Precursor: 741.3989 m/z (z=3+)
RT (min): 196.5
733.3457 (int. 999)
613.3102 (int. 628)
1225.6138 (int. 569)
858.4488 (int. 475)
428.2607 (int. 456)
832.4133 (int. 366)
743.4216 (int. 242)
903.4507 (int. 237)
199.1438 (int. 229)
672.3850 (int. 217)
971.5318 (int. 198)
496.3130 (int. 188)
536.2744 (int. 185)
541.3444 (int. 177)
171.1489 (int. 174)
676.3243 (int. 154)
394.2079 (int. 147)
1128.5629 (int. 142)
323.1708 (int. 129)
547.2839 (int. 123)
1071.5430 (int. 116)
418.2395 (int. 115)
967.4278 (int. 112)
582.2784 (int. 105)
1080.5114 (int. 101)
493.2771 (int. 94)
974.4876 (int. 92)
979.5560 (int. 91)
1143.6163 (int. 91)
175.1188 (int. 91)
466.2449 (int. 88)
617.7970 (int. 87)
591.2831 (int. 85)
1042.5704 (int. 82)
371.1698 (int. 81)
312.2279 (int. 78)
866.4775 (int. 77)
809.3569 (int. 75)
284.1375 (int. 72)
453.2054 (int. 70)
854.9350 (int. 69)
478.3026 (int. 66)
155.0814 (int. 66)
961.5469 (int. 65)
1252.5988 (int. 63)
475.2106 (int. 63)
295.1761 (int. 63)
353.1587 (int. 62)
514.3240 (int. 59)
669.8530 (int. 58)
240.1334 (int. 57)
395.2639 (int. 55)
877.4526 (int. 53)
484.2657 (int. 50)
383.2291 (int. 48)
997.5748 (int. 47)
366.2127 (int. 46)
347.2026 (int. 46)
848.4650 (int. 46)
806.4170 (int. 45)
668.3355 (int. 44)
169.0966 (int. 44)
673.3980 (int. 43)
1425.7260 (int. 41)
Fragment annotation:
int(PG) 155.08
int(PA) 169.10
a_2 171.15
y_1 175.12
b_2 199.14
int(PAA) 240.13
int(PW) 284.14
b_3 312.23
int(PGPA) 323.17
y_3 347.20
int(PWS-H2O) 353.16
int(PWS) 371.17
int(PGPAA) 394.21
b_4-H2O 395.26
y_4 418.24
int(PGPAAV) 493.28
b_5-H2O 496.31
b_5 514.32
y_11 2+ 536.27
y_5 547.28
y_13 2+ 613.31
y_14 2+ 669.85
y_6 676.32
y_7 733.35
y_8 832.41
y_17 2+ 854.94
b_8-H2O 866.48
y_9 903.45
y_10 974.49
b_9-H2O 979.56
b_9 997.57
y_11 1071.54
y_12 1128.56
y_13 1225.61
y_15 1425.73
First choice: VVLTTPWSLPGPAAVGEEATAR (very high)
Molecular formula: C100H160N26O31
Measured neutral mass: 2221.175 Da
Order not fixed by the main ion series: P6-W7, T20-A21
Probable co-eluting peptide: SVHEPMQTGITAIDAMIPVGR (3+), giving y_4 428.26, b_4 453.21, y_5 541.34, y_6 672.39, y_7 743.42, b_7 809.36, y_8 858.45, b_9 967.43, y_9 971.53, y_10 1042.57, b_10 1080.51, y_11 1143.62, b_12 1252.60

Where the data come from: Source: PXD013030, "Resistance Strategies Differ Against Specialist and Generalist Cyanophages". Sample details: organism: Synechococcus; treatment: cyanophage infection. The peptides come from proteins digested with trypsin. Instrument used: Q Exactive. Fragmentation used: HCD.